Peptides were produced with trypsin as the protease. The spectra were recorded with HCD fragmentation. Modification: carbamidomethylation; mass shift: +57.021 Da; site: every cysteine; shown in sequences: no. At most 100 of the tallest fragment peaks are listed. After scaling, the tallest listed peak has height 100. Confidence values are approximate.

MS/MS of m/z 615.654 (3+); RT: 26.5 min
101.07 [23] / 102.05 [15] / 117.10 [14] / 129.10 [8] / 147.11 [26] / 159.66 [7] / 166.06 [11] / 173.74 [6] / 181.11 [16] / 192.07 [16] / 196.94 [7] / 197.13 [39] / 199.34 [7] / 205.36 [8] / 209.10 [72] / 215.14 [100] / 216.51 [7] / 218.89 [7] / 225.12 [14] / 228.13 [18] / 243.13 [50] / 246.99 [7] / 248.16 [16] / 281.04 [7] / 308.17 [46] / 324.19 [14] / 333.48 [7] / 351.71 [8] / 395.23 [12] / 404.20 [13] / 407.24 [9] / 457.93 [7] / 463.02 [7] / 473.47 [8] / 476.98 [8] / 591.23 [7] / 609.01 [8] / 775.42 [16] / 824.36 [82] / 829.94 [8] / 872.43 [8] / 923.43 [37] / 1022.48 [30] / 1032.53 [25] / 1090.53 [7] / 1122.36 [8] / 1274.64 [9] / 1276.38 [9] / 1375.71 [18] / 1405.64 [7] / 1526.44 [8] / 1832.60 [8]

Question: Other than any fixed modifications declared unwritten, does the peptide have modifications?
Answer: Modifications to report: none.

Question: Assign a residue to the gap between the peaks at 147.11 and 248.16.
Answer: The residue matching the gap of 101.05 is threonine (T), residue mass 101.05.

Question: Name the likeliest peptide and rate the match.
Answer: ELVQTEIQERHSFTK, probability 99%

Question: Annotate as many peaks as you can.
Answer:
101.07,immonium Q
102.05,a1
129.10,y1-H2O
147.11,y1
215.14,a2
225.12,b2-H2O
243.13,b2
248.16,y2
324.19,b3-H2O
395.23,y3
775.42,y6
1032.53,y8
1274.64,y10

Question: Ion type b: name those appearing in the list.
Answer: b2.